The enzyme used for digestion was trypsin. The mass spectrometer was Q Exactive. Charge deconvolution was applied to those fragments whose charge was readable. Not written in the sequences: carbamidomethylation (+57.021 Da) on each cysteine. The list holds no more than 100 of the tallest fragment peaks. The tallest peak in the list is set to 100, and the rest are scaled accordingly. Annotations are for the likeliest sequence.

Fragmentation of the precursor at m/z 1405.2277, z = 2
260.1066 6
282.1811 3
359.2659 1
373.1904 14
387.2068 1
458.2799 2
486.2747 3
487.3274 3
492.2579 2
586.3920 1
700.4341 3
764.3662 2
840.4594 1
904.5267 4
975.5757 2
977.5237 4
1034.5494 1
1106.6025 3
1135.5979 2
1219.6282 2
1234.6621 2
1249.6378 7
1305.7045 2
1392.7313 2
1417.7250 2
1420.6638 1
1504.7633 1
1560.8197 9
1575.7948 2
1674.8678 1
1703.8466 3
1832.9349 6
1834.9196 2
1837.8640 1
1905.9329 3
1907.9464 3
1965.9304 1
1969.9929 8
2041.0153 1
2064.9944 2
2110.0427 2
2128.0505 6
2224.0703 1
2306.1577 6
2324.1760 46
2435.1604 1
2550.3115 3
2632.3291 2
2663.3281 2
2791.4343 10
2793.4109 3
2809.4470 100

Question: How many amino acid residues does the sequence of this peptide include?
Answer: Residues: 27.

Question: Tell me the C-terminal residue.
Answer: Residue: lysine (K).

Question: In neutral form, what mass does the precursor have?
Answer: 2808.441 Da, which is the difference m/z − 1.00728 multiplied by 2.

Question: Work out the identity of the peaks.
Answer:
- 2809.4470: precursor
- 2324.1760: y23
- 373.1904: b3
- 1560.8197: y15
- 1969.9929: y19
- 1249.6378: b12
- 1832.9349: y18
- 260.1066: b2
- 2306.1577: y23-H2O
- 2128.0505: y21
- 977.5237: b9
- 904.5267: y8
- 1905.9329: b19
- 486.2747: b4
- 487.3274: y4
- 1703.8466: b17
- 700.4341: y6
- 1106.6025: y10
- 2110.0427: b21
- 1392.7313: y13
- 1305.7045: y12
- 1417.7250: b14
- 1575.7948: b16
- 458.2799: a4
- 975.5757: y9
- 1234.6621: y11
- 492.2579: PVSAH internal
- 1135.5979: b11
- 2663.3281: b26
- 586.3920: y5
- 2041.0153: y20
- 2224.0703: b22
- 359.2659: y3
- 1674.8678: y16
- 1034.5494: b10
- 387.2068: CLI internal
- 1504.7633: b15
- 840.4594: b8

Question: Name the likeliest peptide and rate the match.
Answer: VCLIPVSAHGTNPASAQMAGFNVQVIK
Estimated confidence: very high

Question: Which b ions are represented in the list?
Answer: b2, b3, b4, b8, b9, b10, b11, b12, b14, b15, b16, b17, b19, b21, b22 and b26.

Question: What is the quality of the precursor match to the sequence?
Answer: The theoretical m/z is 1405.2280, which gives an error of -0.2 ppm.

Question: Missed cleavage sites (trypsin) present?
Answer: There are none.

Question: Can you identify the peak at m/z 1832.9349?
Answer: The ion at m/z 1832.9349 is y18, corresponding to the last 18 residues (GTNPASAQMAGFNVQVIK), charge 1+.